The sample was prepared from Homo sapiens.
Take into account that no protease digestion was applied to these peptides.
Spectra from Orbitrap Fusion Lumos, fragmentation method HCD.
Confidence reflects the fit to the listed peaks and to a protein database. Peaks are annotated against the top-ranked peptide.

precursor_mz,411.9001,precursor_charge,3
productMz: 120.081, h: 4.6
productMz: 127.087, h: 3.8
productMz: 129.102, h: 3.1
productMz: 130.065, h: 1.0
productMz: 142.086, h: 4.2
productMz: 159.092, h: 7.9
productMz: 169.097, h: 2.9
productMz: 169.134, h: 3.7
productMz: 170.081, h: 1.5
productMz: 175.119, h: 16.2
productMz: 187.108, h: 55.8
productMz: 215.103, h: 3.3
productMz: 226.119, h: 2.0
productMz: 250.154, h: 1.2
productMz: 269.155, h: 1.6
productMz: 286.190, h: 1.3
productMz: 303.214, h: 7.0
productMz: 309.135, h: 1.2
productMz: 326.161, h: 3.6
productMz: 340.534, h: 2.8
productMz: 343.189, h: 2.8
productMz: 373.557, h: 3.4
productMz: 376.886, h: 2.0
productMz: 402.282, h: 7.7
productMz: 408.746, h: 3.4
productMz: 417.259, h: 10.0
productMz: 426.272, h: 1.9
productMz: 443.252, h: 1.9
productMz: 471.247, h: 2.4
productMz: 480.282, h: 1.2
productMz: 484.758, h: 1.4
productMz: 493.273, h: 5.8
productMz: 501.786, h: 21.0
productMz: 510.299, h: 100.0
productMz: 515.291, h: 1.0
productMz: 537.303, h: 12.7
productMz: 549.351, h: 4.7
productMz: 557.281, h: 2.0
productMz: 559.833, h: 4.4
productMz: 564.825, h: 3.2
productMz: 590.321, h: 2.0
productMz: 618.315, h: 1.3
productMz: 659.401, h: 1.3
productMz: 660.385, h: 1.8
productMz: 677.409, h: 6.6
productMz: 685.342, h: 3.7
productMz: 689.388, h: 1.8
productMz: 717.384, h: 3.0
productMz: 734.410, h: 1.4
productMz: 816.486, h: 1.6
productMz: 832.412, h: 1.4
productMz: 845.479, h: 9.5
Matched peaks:
175.12: y1
303.21: y2
402.28: y3
549.35: y4
677.41: y5
417.26: y6²⁺
510.30: y7²⁺
340.53: y7³⁺
559.83: y8²⁺
373.56: y8³⁺
215.10: b2
557.28: b4
685.34: b5
832.41: b6
286.19: y2-NH3
660.39: y5-NH3
816.49: y6-NH3
408.75: y6-NH3²⁺
501.79: y7-NH3²⁺
187.11: a2
343.19: int(WR)
471.25: int(WRQ)
618.32: int(WRQF)
120.08: immonium F
159.09: immonium W
First choice: DVWRQFVKR
Match confidence: confident
Modifications: none
Elemental formula: C57H88N18O13
Theoretical neutral mass: 1232.6778 Da
Bonds covered: 8 of 8
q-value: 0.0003
Protein match: Long-chain fatty acid transport protein 2 (SLC27A2, O14975)
Organism: Homo sapiens
Neutral mass: 1232.678 Da